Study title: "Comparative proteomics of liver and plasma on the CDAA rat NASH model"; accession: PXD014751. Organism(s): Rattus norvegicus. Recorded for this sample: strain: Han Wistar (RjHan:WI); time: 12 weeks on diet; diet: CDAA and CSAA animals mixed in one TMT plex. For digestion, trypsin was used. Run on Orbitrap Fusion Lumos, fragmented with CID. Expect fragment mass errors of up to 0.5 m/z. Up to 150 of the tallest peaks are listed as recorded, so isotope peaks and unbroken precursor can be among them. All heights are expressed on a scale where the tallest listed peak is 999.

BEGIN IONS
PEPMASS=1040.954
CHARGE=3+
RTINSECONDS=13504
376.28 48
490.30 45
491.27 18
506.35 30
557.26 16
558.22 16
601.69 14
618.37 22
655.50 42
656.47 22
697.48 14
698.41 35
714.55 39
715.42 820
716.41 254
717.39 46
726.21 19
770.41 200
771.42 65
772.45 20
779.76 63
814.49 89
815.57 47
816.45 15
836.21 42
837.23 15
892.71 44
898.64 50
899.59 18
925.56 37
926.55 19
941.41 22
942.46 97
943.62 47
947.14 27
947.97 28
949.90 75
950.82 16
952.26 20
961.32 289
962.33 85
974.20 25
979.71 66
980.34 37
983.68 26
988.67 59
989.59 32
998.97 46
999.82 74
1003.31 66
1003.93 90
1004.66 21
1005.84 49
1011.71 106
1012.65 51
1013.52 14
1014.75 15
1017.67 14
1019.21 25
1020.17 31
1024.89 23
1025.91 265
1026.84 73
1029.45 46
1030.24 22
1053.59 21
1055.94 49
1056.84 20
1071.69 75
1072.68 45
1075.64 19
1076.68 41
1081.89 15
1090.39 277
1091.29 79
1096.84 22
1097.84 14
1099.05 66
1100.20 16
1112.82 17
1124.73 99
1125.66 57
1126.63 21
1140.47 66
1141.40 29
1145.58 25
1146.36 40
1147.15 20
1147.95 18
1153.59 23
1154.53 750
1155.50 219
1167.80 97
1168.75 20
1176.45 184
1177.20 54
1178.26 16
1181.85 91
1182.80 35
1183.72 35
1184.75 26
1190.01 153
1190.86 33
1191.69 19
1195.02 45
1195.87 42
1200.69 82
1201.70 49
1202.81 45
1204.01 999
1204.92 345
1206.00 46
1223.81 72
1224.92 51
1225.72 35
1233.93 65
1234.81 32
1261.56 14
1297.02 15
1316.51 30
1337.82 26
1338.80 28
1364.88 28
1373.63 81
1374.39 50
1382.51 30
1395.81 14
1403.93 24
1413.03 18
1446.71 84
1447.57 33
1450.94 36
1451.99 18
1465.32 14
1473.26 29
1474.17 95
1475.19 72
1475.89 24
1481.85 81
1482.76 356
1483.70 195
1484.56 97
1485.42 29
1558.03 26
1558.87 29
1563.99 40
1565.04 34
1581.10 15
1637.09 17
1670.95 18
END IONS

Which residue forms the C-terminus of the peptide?
Lysine (K)

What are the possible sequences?
[Acetyl]-AALK[TMT6plex]DQLIVNLLK[TMT6plex]EEQVPQNK[TMT6plex] [99%]

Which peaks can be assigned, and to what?
y1 at 376.28, y2 at 490.30, y2 isotope at 491.27, y3 at 618.37, b4 at 655.50, b4 isotope at 656.47, y4 at 715.42, y4 isotope at 716.41, b5 at 770.41, b5 isotope at 771.42, y5 at 814.49, y5 isotope at 815.57, b6 at 898.64, b6 isotope at 899.59, y6-NH3 at 925.56, y6-NH3 isotope at 926.55, y6 at 942.46, y6 isotope at 943.62, b13++ at 961.32, b7 at 1011.71, b7 isotope at 1012.65, b14++ at 1025.91, y7-H2O at 1053.59, b15++ at 1090.39, b8 at 1124.73, b8 isotope at 1125.66, b16++ at 1154.53, y16++ at 1176.45, y8 at 1200.69, y8 isotope at 1201.70, b17++ at 1204.01, b9 at 1223.81, b9 isotope at 1224.92, b10 at 1337.82, b20++ at 1373.63, b11 at 1450.94, b11 isotope at 1451.99, b12 at 1563.99, b12 isotope at 1565.04, y10 at 1670.95

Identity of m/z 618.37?
The ion y3 accounts for m/z 618.37: the last 3 residues (QNK), charge 1+.